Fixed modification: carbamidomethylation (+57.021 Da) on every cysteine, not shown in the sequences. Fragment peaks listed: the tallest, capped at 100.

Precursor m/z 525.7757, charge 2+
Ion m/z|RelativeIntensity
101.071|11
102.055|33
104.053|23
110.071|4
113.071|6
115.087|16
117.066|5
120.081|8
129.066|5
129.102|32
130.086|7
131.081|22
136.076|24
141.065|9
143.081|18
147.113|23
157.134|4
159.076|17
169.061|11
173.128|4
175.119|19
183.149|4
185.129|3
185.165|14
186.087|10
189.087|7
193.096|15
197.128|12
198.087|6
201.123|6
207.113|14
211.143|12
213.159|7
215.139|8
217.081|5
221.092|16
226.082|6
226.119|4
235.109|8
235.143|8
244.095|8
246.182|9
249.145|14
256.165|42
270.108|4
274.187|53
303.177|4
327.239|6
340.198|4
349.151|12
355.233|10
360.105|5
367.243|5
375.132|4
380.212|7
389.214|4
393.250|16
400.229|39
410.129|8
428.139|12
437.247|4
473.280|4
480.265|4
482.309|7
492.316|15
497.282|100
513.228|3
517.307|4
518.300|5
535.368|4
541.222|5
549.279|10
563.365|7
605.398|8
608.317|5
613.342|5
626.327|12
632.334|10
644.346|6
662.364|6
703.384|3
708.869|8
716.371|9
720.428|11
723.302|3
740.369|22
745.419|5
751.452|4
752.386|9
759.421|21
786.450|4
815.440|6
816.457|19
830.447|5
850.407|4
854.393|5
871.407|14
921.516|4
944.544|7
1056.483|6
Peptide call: EGGSDIVFVK
Match probability: 99%
Modified residues: none; Monoisotopic mass: 1049.5393 Da; Precursor mass error: -2.4 ppm; Explained intensity: 20%; Order not fixed by the main ion series: none
Fragment matches:
a1	102.055
Imm-F	120.081
y1-H2O	129.102
y1-NH3	130.086
y1	147.113
a2	159.076
b2-H2O	169.061
b3-H2O	226.082
b3	244.095
y2	246.182
y3	393.250
b5-H2O	428.139
y4	492.316
b6-H2O	541.222
y5	605.398
y6	720.428
y9	921.516
Probably co-isolated: AALVYGQMNEPPGAR, charge 3, m/z 525.26; its peaks: b2 143.081, y1 175.119, b3 256.165, y3 303.177, b4 355.233, y4 400.229, y5 497.282, b5 518.300, y6 626.327, y7 740.369, y8 871.407, y10 1056.483

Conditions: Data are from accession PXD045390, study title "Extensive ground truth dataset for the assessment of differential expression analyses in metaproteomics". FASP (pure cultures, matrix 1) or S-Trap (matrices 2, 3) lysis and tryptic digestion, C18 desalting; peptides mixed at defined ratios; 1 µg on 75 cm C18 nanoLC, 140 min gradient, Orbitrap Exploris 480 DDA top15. Proteins were subjected to digestion with trypsin. Acquired on Orbitrap Exploris 480 with HCD.